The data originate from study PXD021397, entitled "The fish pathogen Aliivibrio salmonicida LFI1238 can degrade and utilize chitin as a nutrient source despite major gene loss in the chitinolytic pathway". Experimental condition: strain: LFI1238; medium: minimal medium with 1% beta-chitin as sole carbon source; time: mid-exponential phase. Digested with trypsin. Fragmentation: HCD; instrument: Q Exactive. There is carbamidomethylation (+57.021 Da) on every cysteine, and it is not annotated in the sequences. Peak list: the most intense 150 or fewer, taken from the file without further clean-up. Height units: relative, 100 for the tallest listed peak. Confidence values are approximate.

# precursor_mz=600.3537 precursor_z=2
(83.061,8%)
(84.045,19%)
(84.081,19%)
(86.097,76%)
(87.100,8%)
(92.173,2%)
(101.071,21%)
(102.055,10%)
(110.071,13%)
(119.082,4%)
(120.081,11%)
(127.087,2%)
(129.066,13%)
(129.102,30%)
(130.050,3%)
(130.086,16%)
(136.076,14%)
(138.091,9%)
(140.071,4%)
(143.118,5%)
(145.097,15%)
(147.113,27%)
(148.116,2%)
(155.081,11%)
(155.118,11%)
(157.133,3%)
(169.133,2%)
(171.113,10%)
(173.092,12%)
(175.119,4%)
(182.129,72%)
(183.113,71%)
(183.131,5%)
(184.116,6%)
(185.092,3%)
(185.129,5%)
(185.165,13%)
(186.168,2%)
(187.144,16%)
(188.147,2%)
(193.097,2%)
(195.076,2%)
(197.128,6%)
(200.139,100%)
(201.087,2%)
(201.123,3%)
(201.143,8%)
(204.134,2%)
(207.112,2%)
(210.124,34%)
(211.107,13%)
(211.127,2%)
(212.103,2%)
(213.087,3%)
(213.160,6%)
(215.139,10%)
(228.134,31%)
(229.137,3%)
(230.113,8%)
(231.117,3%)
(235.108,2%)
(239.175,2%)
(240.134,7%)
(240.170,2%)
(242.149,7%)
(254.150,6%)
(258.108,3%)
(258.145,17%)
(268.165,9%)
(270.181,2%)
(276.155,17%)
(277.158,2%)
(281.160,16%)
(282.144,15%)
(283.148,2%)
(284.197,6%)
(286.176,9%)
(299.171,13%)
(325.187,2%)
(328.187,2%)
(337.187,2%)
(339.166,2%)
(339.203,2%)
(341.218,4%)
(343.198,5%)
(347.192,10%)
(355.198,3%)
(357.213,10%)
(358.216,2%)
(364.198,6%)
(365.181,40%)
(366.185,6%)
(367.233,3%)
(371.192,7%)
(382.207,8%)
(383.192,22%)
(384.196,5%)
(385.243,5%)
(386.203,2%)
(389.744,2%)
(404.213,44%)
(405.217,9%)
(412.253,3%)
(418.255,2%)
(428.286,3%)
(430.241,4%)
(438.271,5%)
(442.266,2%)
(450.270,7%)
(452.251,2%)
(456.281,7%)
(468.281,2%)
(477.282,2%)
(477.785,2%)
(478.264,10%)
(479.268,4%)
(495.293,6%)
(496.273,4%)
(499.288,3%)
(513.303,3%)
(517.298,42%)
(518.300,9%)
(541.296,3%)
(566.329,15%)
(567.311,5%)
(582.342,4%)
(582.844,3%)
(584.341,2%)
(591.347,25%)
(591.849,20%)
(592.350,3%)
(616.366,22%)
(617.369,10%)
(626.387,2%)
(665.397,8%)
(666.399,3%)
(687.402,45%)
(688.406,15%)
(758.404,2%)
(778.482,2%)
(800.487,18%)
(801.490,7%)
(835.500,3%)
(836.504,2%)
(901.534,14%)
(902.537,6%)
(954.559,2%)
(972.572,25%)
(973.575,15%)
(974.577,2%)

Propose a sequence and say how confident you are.
QVATLAVIGAEK
Confidence: 99%
Alternatives: n/a

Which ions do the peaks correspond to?
84.05 [Imm-E-H2O], 84.08 [Imm-K-NH3], 86.10 [Imm-L/I], 87.10 [Imm-L/I isotope], 101.07 [a1+], 102.06 [Imm-E], 129.07 [internal GA], 129.10 [y1-H2O+], 130.09 [y1-NH3+], 143.12 [internal VA-CO], 145.10 [internal AT-CO], 147.11 [y1+], 148.12 [y1+ isotope], 155.08 [internal AT-H2O], 157.13 [internal LA-CO], 171.11 [internal VA], 173.09 [internal AT], 185.13 [internal LA], 185.17 [internal VI-CO], 186.17 [internal VI-CO isotope], 187.14 [internal TL-CO], 188.15 [internal TL-CO isotope], 197.13 [internal TL-H2O], 200.14 [a2+], 201.09 [internal AE], 201.14 [a2+ isotope], 210.12 [b2-H2O+], 211.11 [b2-NH3+], 211.13 [b2-H2O+ isotope], 213.16 [internal VI], 215.14 [internal TL], 228.13 [b2+], 229.14 [b2+ isotope], 242.15 [internal IGA], 258.11 [internal GAE], 258.15 [y2-H2O+], 268.17 [internal ATL-H2O], 270.18 [internal VIG], 276.16 [y2+], 277.16 [y2+ isotope], 281.16 [b3-H2O+], 282.14 [b3-NH3+], 283.15 [b3-NH3+ isotope], 284.20 [internal LAV], 286.18 [internal ATL], 299.17 [b3+], 341.22 [internal AVIG], 347.19 [y3+], 357.21 [internal ATLA], 358.22 [internal ATLA isotope], 371.19 [internal IGAE], 382.21 [b4-H2O+], 383.19 [b4-NH3+], 384.20 [b4-NH3+ isotope], 385.24 [internal VATL], 386.20 [y4-H2O+], 404.21 [y4+], 405.22 [y4+ isotope], 442.27 [y9-H2O++], 495.29 [b5-H2O+], 496.27 [b5-NH3+], 499.29 [y5-H2O+], 513.30 [b5+], 517.30 [y5+], 518.30 [y5+ isotope], 566.33 [b6-H2O+], 567.31 [b6-NH3+], 584.34 [b6+], 591.35 [p-H2O++], 591.85 [p-H2O++ isotope], 592.35 [p-H2O++ 2nd isotope], 616.37 [y6+], 617.37 [y6+ isotope], 665.40 [b7-H2O+], 666.40 [b7-H2O+ isotope], 687.40 [y7+], 688.41 [y7+ isotope], 778.48 [b8-H2O+], 800.49 [y8+], 801.49 [y8+ isotope], 835.50 [b9-H2O+], 836.50 [b9-H2O+ isotope], 901.53 [y9+], 902.54 [y9+ isotope], 954.56 [y10-H2O+], 972.57 [y10+], 973.58 [y10+ isotope], 974.58 [y10+ 2nd isotope]

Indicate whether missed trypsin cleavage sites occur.
No missed sites.

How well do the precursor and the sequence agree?
The calculated m/z comes out at 600.3533, for an error of +0.6 ppm.